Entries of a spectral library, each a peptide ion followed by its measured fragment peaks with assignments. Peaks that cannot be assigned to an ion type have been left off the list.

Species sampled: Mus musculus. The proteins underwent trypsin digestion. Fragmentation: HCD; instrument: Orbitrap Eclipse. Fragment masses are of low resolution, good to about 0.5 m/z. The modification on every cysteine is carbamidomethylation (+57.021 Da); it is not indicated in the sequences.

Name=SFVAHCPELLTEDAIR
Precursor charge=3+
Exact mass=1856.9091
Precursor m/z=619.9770
# Product m/z	int	assignment
207.19	197	a(2)
235.20	123	b(2)
359.32	103	y(3)
474.50	298	y(4)
603.49	261	y(5)
614.28	98	prec-H2O+++
659.12	99	y(11)++
702.34	999	b(6)
704.44	498	y(6)
705.46	214	y(6) M+1
817.35	123	y(7)
928.43	124	b(8)
1041.55	102	b(9)
END
Est. probability: 99%

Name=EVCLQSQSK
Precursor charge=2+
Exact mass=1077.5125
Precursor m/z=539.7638
# Product m/z	int	assignment
201.17	868	a(2)
229.07	174	b(2)
234.19	293	y(2)
362.11	100	y(3)
371.10	854	b(3)-H2O
389.09	116	b(3)
425.59	349	y(7)++
449.18	721	y(4)
484.28	79	b(4)-H2O
530.89	132	prec-H2O++
577.29	638	y(5)
690.39	798	y(6)
833.40	105	y(7)-NH3
850.36	999	y(7)
END
Est. probability: 99%

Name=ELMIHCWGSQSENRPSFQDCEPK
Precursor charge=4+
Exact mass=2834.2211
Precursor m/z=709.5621
# Product m/z	int	assignment
187.13	98	y(3)++
215.17	451	a(2)
243.18	151	b(2)
244.13	671	y(2)
356.20	124	y(3)-NH3 or b(3)-H2O
533.25	241	y(4)
648.22	126	y(5)
689.53	400	y(11)++
732.16	75	y(18)-H2O+++
754.06	434	y(12)++
766.33	198	b(6)-H2O
783.99	579	y(19)+++
797.25	999	y(13)++
861.67	587	y(14)++
865.19	587	b(14)++ or y(21)+++
902.91	125	y(22)+++
905.13	440	y(15)++
933.45	470	y(16)++
952.42	123	b(7)-H2O
1026.47	178	y(17)++
END
Est. probability: 99%

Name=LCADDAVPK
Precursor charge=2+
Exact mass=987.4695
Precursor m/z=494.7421
# Product m/z	int	assignment
226.17	133	y(2)-H2O
244.19	999	y(2)
246.11	206	a(2)
274.06	293	b(2)
343.23	91	y(3)
414.33	49	y(4)
429.20	97	y(8)-H2O++
438.30	281	y(8)++
460.19	39	b(4)
485.88	119	prec-H2O++
529.31	80	y(5)
644.33	211	y(6)
715.38	984	y(7)
875.49	657	y(8)
END
Est. probability: 99%

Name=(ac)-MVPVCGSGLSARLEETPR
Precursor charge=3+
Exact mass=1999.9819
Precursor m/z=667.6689
# Product m/z	int	assignment
272.17	999	y(2)
370.11	183	b(3)
530.22	246	y(9)++
629.49	180	b(12)++
658.66	485	y(12)++
766.96	548	y(14)++
816.40	286	y(15)++
END
Est. probability: 99%